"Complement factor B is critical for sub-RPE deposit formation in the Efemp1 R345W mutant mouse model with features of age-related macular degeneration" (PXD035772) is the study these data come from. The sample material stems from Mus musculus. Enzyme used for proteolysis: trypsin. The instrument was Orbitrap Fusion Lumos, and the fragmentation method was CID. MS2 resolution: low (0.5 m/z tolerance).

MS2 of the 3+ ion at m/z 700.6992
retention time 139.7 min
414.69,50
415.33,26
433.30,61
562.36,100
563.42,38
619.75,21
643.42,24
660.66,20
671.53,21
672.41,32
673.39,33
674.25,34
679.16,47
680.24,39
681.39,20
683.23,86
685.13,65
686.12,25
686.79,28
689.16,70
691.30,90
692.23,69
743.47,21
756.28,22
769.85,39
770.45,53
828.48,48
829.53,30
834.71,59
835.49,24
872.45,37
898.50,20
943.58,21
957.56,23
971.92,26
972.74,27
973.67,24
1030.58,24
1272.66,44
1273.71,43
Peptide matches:
  [+229.1629]-ALEEAEASLEHEEGK[+229.1629]: 99%
Modifications: a TMT 6/10/11-plex tag on the N-terminus and a TMT 6/10/11-plex tag on K15
Chemical formula: C84[13C]8H148N20[15N]2O33
Precursor mass error: -1.5 ppm
Intensity explained: 53%
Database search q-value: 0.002
Neutral mass: 2099.076 Da
Specificity: one end was not made by the enzyme
Order not shown by the fragments: A1-E4, G14-K15
Assigned peaks: y2 (433.30) | y3 (562.36) | y4 (691.30) | y5 (828.48) | y5++ (414.69) | y6 (957.56) | y10++ (679.16) | b4 (672.41) | b5 (743.47) | b6 (872.45) | b7 (943.58) | b8 (1030.58) | b10 (1272.66) | b12++ (769.85) | b13++ (834.71) | y2-H2O (415.33) | y3 isotope (563.42) | y5 isotope (829.53) | b10 isotope (1273.71)